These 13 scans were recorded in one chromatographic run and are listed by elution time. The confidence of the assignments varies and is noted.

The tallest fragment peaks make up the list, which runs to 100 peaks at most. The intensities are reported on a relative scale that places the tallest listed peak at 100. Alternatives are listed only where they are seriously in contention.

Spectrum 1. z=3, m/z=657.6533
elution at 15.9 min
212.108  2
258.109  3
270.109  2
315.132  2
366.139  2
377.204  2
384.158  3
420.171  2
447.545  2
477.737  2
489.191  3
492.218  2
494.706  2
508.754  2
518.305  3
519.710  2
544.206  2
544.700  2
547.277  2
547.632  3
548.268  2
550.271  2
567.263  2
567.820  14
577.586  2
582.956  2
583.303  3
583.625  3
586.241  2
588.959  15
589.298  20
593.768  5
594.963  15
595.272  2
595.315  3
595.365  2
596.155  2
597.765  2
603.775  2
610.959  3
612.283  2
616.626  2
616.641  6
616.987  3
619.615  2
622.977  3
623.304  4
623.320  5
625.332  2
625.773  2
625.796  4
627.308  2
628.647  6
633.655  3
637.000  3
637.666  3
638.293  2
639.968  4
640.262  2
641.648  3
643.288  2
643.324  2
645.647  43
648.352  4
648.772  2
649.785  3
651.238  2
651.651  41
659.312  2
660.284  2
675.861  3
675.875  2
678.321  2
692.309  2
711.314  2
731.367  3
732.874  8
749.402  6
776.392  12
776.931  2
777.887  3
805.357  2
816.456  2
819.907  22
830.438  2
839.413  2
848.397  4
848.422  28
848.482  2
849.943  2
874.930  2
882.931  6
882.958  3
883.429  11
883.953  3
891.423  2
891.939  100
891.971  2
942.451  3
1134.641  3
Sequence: STSGSSNTDTGKVTGTLETK 0.99
Fragment matches: 258.109 = b3-H2O, 315.132 = b4-H2O, 377.204 = y3, 420.171 = b5, 489.191 = b6-H2O, 567.820 = y11 2+, 594.963 = y18 3+, 625.332 = y12 2+, 628.647 = y19 3+, 648.352 = y6, 651.651 = precursor-H2O 3+, 675.861 = y13 2+, 732.874 = y14 2+, 749.402 = y7, 776.392 = y15 2+, 819.907 = y16 2+, 839.413 = y17-H2O 2+, 848.422 = y17 2+, 848.482 = y8, 882.931 = y18-H2O 2+, 883.429 = y18-NH3 2+, 891.939 = y18 2+, 942.451 = y19 2+, 1134.641 = y11

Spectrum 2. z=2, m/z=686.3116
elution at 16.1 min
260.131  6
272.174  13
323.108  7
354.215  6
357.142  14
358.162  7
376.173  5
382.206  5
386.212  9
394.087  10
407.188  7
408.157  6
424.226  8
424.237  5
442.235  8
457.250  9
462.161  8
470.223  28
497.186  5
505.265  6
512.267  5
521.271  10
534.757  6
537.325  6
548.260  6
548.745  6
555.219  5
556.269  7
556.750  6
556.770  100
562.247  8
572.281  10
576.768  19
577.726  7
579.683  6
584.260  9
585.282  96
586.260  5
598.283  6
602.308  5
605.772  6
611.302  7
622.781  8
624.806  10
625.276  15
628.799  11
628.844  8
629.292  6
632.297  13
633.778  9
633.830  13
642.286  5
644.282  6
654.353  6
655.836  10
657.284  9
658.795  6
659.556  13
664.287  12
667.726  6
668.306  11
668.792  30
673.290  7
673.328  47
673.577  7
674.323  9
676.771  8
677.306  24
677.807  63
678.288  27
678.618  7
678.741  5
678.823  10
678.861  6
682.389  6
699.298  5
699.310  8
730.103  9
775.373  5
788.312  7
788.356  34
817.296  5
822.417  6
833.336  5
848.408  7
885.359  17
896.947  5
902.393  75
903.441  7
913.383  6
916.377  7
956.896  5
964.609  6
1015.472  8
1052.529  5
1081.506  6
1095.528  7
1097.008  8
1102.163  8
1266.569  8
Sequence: DSGPINDTDANPR 0.99
Fragment matches: 272.174 = y2, 357.142 = b4, 382.206 = int(GPIN), 386.212 = y3, 457.250 = y4, 470.223 = b5, 548.260 = y10-NH3 2+, 556.770 = y10 2+, 572.281 = y5, 576.768 = y11-NH3 2+, 584.260 = b6, 585.282 = y11 2+, 628.799 = y12 2+, 673.328 = y6, 677.306 = precursor-H2O 2+, 677.807 = precursor-NH3 2+, 699.298 = b7, 788.356 = y7, 885.359 = y8-NH3, 902.393 = y8, 1015.472 = y9

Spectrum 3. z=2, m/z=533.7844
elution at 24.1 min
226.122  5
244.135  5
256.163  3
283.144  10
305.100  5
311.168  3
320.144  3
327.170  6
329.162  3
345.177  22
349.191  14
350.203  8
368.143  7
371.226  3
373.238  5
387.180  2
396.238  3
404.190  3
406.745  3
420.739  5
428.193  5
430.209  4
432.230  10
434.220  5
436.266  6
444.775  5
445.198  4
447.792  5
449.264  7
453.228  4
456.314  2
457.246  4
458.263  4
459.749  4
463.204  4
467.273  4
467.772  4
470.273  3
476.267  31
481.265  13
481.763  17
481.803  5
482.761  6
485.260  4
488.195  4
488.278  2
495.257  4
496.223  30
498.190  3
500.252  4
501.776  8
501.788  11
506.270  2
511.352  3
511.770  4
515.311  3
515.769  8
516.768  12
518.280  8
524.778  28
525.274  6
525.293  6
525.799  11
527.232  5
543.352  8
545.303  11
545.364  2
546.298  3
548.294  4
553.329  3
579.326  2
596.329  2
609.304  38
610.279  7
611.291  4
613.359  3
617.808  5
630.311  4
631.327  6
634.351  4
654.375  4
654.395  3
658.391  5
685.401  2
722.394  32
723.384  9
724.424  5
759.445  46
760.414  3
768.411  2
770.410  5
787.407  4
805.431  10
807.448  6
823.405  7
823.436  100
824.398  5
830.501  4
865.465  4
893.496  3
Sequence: DKTIIM[Oxidation]W[Oxidation]K 0.75
Fragment matches: 226.122 = b2-H2O, 327.170 = b3-H2O, 345.177 = b3, 349.191 = y2, 458.263 = b4, 463.204 = int(IM[Oxidation]W[Oxidation]), 467.273 = y7-H2O 2+, 467.772 = y7-H2O 2+ iso1, 476.267 = y7 2+, 496.223 = y3, 501.788 = precursor-CH4SO 2+, 524.778 = precursor-H2O 2+, 525.274 = precursor-NH3 2+, 553.329 = b5-H2O, 609.304 = y4, 658.391 = y5-CH4SO, 722.394 = y5, 759.445 = y6-CH4SO, 805.431 = y6-H2O, 823.436 = y6

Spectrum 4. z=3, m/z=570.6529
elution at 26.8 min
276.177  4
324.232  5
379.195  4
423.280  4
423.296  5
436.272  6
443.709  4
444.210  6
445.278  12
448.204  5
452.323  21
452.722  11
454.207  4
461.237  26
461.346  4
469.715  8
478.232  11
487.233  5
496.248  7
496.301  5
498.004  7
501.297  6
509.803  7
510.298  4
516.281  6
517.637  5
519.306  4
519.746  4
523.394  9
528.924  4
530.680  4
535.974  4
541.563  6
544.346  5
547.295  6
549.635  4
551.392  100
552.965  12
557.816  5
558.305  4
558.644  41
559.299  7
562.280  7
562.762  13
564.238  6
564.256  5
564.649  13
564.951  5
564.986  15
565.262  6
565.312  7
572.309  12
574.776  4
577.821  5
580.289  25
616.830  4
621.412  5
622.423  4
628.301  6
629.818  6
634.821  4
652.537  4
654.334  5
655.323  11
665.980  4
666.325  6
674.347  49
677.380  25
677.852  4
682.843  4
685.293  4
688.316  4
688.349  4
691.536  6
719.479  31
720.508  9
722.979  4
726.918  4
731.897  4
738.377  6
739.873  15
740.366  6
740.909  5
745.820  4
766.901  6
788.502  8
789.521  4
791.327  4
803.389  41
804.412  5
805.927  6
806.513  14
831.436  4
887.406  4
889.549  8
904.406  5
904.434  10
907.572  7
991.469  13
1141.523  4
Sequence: KPLLVPASTENVNEAK 0.90
Fragment matches: 423.296 = int(PLLV), 444.210 = y4-NH3, 445.278 = b9-H2O 2+, 452.323 = b4, 452.722 = y8 2+, 461.237 = y4, 487.233 = y9-H2O 2+, 509.803 = b10-H2O 2+, 523.394 = a5, 551.392 = b5, 564.649 = precursor-H2O 3+, 564.986 = precursor-H2O 3+ iso1, 580.289 = y11 2+, 629.818 = y12 2+, 674.347 = y6, 677.852 = y13-NH3 2+, 719.479 = b7, 788.502 = b8-H2O, 803.389 = y7, 806.513 = b8, 887.406 = y8-NH3, 889.549 = b9-H2O, 904.434 = y8, 991.469 = y9

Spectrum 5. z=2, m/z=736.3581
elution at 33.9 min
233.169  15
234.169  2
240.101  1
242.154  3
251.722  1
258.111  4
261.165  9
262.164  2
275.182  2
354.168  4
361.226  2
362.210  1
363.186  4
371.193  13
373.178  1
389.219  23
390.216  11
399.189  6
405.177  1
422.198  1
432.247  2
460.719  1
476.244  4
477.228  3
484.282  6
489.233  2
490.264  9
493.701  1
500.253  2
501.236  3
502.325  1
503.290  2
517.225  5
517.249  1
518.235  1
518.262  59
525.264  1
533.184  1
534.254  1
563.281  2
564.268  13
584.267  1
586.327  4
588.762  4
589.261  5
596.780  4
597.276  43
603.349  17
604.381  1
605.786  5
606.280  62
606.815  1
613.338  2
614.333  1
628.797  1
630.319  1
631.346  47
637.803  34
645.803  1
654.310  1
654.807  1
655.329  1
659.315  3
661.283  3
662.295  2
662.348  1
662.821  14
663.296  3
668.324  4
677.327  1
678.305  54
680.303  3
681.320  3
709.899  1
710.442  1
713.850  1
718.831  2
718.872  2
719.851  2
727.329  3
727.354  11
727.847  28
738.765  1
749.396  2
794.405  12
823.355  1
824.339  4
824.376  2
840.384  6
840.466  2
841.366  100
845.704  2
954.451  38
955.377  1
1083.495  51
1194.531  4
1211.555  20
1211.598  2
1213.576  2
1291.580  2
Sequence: FLQEIYNSNSQ[Deamidated]K 0.90; alternatively FLQEIYNSN[Deamidated]SQK 0.05
Fragment matches under the best match: 233.169 = a2, 258.111 = int(QE), 361.226 = a3, 363.186 = y3, 371.193 = int(LQE), 389.219 = b3, 477.228 = y4, 490.264 = a4, 500.253 = b4-H2O, 501.236 = b4-NH3, 518.262 = b4, 534.254 = int(QEIY), 564.268 = y5, 597.276 = y10-H2O 2+, 603.349 = a5, 606.280 = y10 2+, 613.338 = b5-H2O, 631.346 = b5, 654.310 = y11-NH3 2+, 654.807 = y11-NH3 2+ iso1, 661.283 = y6-NH3, 662.821 = y11 2+, 678.305 = y6, 727.354 = precursor-H2O 2+, 727.847 = precursor-NH3 2+, 794.405 = b6, 823.355 = y7-H2O, 824.339 = y7-NH3, 841.366 = y7, 954.451 = y8, 1083.495 = y9, 1194.531 = y10-NH3, 1211.555 = y10

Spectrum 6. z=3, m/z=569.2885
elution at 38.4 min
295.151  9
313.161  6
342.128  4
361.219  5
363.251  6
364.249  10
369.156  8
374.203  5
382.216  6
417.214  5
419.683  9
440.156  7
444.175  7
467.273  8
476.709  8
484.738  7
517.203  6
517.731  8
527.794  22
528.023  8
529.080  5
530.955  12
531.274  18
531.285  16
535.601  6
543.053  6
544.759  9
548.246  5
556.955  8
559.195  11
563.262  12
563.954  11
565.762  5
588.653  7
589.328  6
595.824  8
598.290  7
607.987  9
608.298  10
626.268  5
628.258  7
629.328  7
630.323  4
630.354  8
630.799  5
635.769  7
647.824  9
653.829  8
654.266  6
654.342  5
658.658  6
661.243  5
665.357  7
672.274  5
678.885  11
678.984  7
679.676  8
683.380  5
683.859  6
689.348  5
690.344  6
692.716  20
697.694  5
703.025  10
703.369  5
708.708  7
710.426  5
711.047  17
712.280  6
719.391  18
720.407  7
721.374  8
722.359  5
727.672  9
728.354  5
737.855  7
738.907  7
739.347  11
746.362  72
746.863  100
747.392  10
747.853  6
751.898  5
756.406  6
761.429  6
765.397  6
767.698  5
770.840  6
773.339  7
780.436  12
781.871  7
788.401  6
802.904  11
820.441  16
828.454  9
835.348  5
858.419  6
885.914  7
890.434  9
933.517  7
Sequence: TLDAN[Deamidated]QEITDLESKK 0.40; alternatively TLDANQ[Deamidated]EITDLESKK 0.25
Fragment matches under the best match: 467.273 = y8 2+, 535.601 = y14 3+, 595.824 = y10 2+, 626.268 = b6-H2O, 719.391 = y6, 737.855 = y13-NH3 2+, 746.362 = y13 2+, 746.863 = y13 2+ iso1, 773.339 = b7, 802.904 = y14 2+, 820.441 = y7, 933.517 = y8

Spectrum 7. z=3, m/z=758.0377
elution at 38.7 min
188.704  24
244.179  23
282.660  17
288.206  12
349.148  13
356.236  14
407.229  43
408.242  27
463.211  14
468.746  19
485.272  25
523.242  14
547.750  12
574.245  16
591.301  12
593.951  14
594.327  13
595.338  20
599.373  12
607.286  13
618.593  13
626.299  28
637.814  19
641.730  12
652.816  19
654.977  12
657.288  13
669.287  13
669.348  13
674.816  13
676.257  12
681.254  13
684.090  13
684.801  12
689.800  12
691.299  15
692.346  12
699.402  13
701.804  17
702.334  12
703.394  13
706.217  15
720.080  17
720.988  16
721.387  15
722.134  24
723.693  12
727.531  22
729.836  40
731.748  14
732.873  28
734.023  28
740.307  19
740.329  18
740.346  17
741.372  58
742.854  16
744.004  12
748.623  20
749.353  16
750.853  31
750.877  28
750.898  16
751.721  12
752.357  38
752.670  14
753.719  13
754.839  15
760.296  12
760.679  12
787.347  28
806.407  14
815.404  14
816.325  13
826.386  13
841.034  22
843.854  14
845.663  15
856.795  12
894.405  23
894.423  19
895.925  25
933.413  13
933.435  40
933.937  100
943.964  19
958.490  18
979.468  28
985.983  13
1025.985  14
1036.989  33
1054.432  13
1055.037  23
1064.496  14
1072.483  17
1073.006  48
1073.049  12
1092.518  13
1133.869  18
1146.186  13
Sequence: KADAVTLDGGM[Dioxidation]VFEAGRDPYK 0.90
Fragment matches: 407.229 = y3, 485.272 = b5, 591.301 = y10 2+, 699.402 = b7, 729.836 = y13 2+, 752.357 = precursor-NH3 3+, 787.347 = y14 2+, 806.407 = y7, 894.423 = y16 2+, 933.435 = b18 2+, 979.468 = y18 2+, 1036.989 = y19 2+

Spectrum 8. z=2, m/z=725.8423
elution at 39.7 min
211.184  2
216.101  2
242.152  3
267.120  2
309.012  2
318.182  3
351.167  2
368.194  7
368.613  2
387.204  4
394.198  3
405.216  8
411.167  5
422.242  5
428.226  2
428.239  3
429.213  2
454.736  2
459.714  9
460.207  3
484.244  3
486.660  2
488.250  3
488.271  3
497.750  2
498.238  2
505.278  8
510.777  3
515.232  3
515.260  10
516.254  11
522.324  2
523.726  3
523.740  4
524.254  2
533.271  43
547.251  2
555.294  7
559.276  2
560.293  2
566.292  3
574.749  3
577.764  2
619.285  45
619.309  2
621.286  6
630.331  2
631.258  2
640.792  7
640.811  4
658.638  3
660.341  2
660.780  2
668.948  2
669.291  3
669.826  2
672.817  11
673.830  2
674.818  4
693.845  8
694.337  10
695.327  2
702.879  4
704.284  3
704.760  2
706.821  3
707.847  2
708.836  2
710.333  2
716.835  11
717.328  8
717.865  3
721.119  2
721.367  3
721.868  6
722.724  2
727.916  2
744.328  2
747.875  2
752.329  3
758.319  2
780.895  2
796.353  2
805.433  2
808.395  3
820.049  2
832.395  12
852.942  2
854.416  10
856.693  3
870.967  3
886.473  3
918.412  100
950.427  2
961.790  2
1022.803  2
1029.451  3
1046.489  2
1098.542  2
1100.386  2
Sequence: LGFSQPW[Oxidation]PEAM[Oxidation]R 0.65
Fragment matches: 318.182 = b3, 387.204 = b4-H2O, 405.216 = b4, 459.714 = y7 2+, 505.278 = a5, 515.232 = y8-NH3 2+, 515.260 = b5-H2O, 516.254 = b5-NH3, 523.740 = y8 2+, 533.271 = b5, 555.294 = y5-CH4SO, 619.285 = y5, 630.331 = b6, 640.792 = y10 2+, 660.780 = y11-NH3 2+, 669.291 = y11 2+, 693.845 = precursor-CH4SO 2+, 716.835 = precursor-H2O 2+, 717.328 = precursor-NH3 2+, 832.395 = b7, 854.416 = y7-CH4SO, 918.412 = y7, 1029.451 = y8-NH3, 1046.489 = y8

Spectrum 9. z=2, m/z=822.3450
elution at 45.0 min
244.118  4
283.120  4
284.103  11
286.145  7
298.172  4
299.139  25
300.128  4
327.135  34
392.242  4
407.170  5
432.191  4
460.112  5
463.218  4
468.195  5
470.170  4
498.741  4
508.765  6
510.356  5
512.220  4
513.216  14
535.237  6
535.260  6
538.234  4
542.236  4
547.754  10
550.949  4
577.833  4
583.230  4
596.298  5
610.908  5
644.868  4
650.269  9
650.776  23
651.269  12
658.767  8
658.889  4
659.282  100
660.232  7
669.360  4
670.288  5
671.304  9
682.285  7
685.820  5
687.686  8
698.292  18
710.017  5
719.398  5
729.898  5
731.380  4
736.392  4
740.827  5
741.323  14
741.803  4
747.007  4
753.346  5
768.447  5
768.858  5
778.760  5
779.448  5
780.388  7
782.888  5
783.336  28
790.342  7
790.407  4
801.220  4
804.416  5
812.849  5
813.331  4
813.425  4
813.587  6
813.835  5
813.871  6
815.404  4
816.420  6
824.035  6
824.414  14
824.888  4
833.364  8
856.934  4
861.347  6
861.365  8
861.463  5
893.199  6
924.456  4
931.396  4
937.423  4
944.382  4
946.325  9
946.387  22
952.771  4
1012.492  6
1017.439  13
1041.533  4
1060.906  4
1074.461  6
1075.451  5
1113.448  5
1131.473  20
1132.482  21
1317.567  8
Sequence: YYWGGAYTWDM[Dioxidation]AK 0.55; alternatively YYWGGAYTW[Dioxidation]DMAK 0.35
Fragment matches under the best match: 299.139 = a2, 327.135 = b2, 407.170 = int(YWG), 513.216 = b3, 650.269 = y11-H2O 2+, 650.776 = y11-NH3 2+, 659.282 = y11 2+, 682.285 = y5, 698.292 = b6, 740.827 = y12 2+, 783.336 = y6, 813.331 = precursor-H2O 2+, 813.835 = precursor-NH3 2+, 833.364 = a7, 861.365 = b7, 944.382 = b8-H2O, 946.387 = y7, 1017.439 = y8, 1074.461 = y9, 1113.448 = y10-H2O, 1131.473 = y10, 1132.482 = y10 iso1, 1317.567 = y11

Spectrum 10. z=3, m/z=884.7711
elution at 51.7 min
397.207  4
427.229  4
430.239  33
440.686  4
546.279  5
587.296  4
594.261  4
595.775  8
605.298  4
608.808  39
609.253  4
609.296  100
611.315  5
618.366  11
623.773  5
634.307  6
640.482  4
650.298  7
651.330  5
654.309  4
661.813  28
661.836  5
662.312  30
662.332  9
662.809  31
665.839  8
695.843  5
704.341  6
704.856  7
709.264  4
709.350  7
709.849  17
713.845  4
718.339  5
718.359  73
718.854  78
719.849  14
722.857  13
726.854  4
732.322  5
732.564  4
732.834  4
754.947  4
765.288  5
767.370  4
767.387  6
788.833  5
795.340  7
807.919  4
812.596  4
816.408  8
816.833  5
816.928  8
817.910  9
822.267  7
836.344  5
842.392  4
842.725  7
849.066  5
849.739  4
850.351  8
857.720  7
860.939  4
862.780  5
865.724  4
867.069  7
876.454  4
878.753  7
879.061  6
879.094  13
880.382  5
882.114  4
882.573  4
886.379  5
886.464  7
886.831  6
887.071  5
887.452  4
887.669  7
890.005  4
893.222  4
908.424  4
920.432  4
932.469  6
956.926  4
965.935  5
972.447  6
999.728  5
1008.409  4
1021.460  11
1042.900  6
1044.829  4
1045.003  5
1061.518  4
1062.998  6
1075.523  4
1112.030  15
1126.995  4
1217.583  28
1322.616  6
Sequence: no peptide assigned

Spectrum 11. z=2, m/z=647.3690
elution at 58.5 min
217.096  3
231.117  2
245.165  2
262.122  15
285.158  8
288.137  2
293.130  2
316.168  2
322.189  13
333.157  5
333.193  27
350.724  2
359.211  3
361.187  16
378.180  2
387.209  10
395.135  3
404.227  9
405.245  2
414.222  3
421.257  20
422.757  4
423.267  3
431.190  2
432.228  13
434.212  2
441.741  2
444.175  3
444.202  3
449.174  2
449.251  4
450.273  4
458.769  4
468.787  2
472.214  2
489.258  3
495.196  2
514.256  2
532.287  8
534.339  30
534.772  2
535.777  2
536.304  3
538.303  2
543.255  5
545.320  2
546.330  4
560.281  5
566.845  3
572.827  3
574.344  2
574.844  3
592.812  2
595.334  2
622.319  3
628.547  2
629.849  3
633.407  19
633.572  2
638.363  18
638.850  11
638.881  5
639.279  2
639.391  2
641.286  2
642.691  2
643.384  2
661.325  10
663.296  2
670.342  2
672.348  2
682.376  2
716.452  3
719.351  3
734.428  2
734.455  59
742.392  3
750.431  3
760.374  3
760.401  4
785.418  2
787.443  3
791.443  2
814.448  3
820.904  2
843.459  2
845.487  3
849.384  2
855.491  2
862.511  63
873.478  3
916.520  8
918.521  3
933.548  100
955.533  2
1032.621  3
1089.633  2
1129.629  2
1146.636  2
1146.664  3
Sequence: FGGVAQTVLVFR 0.99
Fragment matches: 262.122 = b3, 285.158 = int(GGVA), 322.189 = y2, 333.193 = a4, 359.211 = y6-NH3 2+, 361.187 = b4, 404.227 = y3-NH3, 414.222 = b5-H2O, 421.257 = y3, 422.757 = y7-H2O 2+, 432.228 = b5, 458.769 = y8-NH3 2+, 532.287 = a6, 534.339 = y4, 543.255 = b6-NH3, 545.320 = y10 2+, 560.281 = b6, 633.407 = y5, 638.363 = precursor-H2O 2+, 638.850 = precursor-NH3 2+, 661.325 = b7, 716.452 = y6-H2O, 734.455 = y6, 742.392 = b8-H2O, 760.401 = b8, 845.487 = y7-NH3, 862.511 = y7, 873.478 = b9, 916.520 = y8-NH3, 933.548 = y8, 955.533 = b10-NH3, 1032.621 = y9, 1089.633 = y10, 1129.629 = y11-NH3, 1146.664 = y11

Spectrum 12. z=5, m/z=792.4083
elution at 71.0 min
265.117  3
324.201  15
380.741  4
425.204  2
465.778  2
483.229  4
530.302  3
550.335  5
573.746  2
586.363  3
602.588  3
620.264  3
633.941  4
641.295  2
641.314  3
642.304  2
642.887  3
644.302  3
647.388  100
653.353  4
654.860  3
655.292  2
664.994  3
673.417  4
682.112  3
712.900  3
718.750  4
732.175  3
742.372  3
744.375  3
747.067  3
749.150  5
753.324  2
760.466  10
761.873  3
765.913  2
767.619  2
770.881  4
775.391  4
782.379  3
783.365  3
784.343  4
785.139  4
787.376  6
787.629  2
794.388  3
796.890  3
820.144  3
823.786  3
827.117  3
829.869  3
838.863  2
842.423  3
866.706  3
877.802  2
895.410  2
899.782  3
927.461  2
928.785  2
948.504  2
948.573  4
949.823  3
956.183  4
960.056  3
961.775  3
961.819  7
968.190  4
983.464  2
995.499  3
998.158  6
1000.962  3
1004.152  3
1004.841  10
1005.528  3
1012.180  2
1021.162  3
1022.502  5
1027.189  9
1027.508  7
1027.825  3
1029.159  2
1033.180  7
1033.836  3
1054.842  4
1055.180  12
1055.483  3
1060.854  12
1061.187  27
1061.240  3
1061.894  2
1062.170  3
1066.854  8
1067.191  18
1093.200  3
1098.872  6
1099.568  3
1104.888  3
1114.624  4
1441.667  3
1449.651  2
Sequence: EGFGHLSPTGNTEFW[Oxidation]LGNEKIHLISTQSTIPYVLR 0.30
Fragment matches: 324.201 = y5 2+, 380.741 = y6 2+, 465.778 = y8-H2O 2+, 483.229 = b10-H2O 2+, 530.302 = y9-NH3 2+, 550.335 = y4, 641.295 = b6, 647.388 = y5, 655.292 = b13-H2O 2+, 760.466 = y6, 829.869 = b15-H2O 2+, 838.863 = b15 2+, 877.802 = y22 3+, 895.410 = b16 2+, 983.464 = b10, 1004.152 = b27 3+, 1033.180 = b28 3+, 1066.854 = b29 3+, 1067.191 = b29 3+ iso1

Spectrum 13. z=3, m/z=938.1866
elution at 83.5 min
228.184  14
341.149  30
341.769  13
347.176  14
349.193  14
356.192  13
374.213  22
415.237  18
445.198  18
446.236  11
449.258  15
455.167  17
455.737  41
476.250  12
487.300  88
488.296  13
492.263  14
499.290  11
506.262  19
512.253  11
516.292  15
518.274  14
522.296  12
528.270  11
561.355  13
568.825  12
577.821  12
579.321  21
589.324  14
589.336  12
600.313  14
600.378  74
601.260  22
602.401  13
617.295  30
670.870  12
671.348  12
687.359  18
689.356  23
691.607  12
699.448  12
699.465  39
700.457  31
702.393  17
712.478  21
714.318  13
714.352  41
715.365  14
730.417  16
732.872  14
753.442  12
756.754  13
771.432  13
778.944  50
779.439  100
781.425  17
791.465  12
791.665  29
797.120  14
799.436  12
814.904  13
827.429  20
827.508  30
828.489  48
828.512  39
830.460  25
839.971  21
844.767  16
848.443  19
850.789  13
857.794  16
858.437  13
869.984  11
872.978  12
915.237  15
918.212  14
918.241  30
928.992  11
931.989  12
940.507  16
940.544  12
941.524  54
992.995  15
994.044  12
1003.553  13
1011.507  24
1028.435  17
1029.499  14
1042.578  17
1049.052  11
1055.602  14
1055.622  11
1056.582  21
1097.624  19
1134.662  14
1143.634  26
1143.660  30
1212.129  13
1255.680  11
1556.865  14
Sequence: IIPENPYILTTPGFLSDIQ[Deamidated]VIIQAR 0.85
Fragment matches: 374.213 = y3, 487.300 = y4, 600.378 = y5, 601.260 = int(PENPY), 699.448 = y6, 702.393 = y12 2+, 779.439 = y14 2+, 799.436 = a7, 827.429 = b7, 828.489 = y7, 940.507 = b8, 1143.634 = y10, 1255.680 = b11

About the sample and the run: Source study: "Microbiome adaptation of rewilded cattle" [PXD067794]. The origin of the sample is Bos taurus. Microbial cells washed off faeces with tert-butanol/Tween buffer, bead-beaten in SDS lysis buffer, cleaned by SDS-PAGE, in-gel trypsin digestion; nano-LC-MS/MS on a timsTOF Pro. Recorded for this sample: material: feces; setting: rewilded free-ranging herd, forest and coastal foraging; extract: microbial cell protein, in-gel tryptic digest. The proteins underwent trypsin digestion. Measurements were performed with timsTOF Pro as the instrument.